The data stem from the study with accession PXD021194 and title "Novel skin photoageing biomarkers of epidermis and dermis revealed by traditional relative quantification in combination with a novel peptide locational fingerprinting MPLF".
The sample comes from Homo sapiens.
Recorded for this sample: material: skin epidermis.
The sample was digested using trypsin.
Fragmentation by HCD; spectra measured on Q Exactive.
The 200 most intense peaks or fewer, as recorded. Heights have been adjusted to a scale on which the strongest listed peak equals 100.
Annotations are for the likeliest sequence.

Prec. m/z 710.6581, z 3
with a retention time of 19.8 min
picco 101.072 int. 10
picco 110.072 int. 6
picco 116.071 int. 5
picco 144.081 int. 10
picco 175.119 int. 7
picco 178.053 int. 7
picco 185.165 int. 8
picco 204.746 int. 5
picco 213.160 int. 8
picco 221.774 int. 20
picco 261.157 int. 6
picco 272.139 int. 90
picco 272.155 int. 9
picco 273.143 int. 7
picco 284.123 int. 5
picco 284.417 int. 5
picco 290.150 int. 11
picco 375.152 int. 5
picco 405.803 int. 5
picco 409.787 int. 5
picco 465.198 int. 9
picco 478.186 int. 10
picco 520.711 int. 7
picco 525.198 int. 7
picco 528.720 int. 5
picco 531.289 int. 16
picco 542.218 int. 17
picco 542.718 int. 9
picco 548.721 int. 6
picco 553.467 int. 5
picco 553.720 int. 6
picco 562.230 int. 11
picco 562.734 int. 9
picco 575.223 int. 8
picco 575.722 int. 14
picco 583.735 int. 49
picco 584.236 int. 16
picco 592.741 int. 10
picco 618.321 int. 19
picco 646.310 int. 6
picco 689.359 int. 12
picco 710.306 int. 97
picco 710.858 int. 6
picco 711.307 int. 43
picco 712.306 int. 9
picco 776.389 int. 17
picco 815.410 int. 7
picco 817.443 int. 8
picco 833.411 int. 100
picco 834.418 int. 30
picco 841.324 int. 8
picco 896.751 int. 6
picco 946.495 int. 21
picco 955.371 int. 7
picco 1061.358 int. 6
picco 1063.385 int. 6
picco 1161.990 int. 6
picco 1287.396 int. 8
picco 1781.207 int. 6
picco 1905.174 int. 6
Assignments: 101.072 = imm. Q, 110.072 = imm. H, 175.119 = y1, 478.186 = b8^2, 531.289 = y5, 542.218 = b9^2, 542.718 = b9^2 M+1, 583.735 = b10-18^2, 584.236 = b10-18^2 M+1, 592.741 = b10^2, 618.321 = y6, 689.359 = y7, 776.389 = y8, 833.411 = y9, 834.418 = y9 M+1, 841.324 = b7, 946.495 = y10, 955.371 = b8
Peptide matches:
* (carb)-SSSDHHFNQTIGSASPSTAR	75%
Observed mass: 2128.952 Da